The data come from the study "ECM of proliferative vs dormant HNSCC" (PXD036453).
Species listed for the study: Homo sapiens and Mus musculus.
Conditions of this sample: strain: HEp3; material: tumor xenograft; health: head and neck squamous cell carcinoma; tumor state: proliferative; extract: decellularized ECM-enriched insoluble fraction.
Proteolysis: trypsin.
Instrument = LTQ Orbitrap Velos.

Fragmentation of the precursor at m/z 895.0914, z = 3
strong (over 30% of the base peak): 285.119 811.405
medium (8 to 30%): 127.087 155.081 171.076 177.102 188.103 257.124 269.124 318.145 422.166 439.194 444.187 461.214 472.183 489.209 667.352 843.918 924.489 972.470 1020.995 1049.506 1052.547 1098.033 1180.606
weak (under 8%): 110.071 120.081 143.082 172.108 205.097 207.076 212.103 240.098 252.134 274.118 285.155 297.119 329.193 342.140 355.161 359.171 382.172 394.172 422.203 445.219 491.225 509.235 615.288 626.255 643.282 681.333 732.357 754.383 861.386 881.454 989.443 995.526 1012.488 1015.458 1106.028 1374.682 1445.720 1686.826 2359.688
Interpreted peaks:
329.193	y3 +GPR
667.352	y7
754.383	y8 +S
811.405	y9 +G
924.489	y10 +I
995.526	y11 +A
1052.547	y12 +G
1180.606	y13 +Q
1374.682	y15 +GH
1445.720	y16 +A
1686.826	y19 +P[Oxidation]GA
843.918	y19²⁺
972.470	y22²⁺ +P[Oxidation]GS
1020.995	y23²⁺ +P
1049.506	y24²⁺ +G
1098.033	y25²⁺ +P
205.097	b2 +GF
318.145	b3 +P[Oxidation]
489.209	b5 +GN
643.282	b7 +PG
1012.488	y23-NH3²⁺
472.183	b5-NH3
626.255	b7-NH3
177.102	a2
461.214	a5
615.288	a7
127.087	PG-CO internal
143.082	AA internal
155.081	PG internal
171.076	P[Oxidation]G internal
212.103	NP internal
252.134	PGP internal
257.124	QGA internal
269.124	GNP internal
285.119	P[Oxidation]GN internal
355.161	PP[Oxidation]GS internal
382.172	P[Oxidation]GNP internal
422.203	PGPP[Oxidation]G internal
439.194	P[Oxidation]GNPG internal
509.235	PGPP[Oxidation]GS internal
110.071	imm(H)
120.081	imm(F)
Plausible peptides:
1. GFP[Oxidation]GNPGPP[Oxidation]GSP[Oxidation]GAAGHQGAIGSP[Oxidation]GPAGPR	fair